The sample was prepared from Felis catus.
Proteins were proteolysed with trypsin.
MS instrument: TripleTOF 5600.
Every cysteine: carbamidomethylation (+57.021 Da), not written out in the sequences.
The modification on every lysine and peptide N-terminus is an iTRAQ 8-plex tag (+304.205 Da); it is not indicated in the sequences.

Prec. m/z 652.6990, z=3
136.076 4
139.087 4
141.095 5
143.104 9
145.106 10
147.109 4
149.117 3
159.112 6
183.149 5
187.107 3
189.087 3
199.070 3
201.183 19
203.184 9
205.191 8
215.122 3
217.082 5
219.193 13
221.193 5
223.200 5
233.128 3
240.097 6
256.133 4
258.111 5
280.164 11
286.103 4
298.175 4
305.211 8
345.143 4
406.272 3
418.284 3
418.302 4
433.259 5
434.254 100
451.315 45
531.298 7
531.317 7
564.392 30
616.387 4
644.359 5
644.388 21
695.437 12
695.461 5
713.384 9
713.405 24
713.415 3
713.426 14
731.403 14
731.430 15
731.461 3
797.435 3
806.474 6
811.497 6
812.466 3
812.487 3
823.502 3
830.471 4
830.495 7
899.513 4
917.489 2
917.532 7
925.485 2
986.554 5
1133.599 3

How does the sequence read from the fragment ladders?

Taking the precursor at m/z 652.6990 with its charge of 3+, we get a neutral mass of 1955.075 Da.

y ladder as read from the C-terminus, with water plus a proton (19.018) as the base:
y1 451.315: +432.297 = K(+304.21)
y2 564.392: +113.077 = L/I
y3 695.437: +131.045 = M
y4 823.502: +128.065 = Q
Difference between MH+ and the last y ion: 1132.58 = residues left unassigned

Start at 1.007 (a proton) and follow the b series from the N-terminus:
b1 434.254: +433.247 = E with the terminal +304.21
b2 531.317: +97.063 = P
b3 644.388: +113.071 = L/I
b4 731.430: +87.042 = S
b5 830.495: +99.065 = V
b6 917.532: +87.037 = S
b8 1133.599: +216.067 = a gap consistent with D + T, or E + S

Putting the steps together: EPLSVS{216.067}QMLK. This is not a full sequence. Each L may be isoleucine.

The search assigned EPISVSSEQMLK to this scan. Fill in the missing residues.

Gap 216.067 -> SE (216.075)
The peptide's calculated mass is 1955.086 Da.

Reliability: 0.99
Identified fragments:
mz,ion
159.112,int SV-28
187.107,int SV
189.087,int SE-28
199.070,int SE-18
217.082,int SE
240.097,int EQ-18
258.111,int EQ
280.164,int PIS-18
298.175,int PIS
305.211,cleaved tag
345.143,int SEQ
434.254,b1
451.315,y1
531.317,b2
564.392,y2
616.387,a3
644.388,b3
695.437,y3
713.405,y10(2+)
713.415,b4-18
731.430,b4
806.474,y4-17
812.487,b5-18
823.502,y4
830.495,b5
899.513,b6-18
917.532,b6
986.554,b7-18
1133.599,b8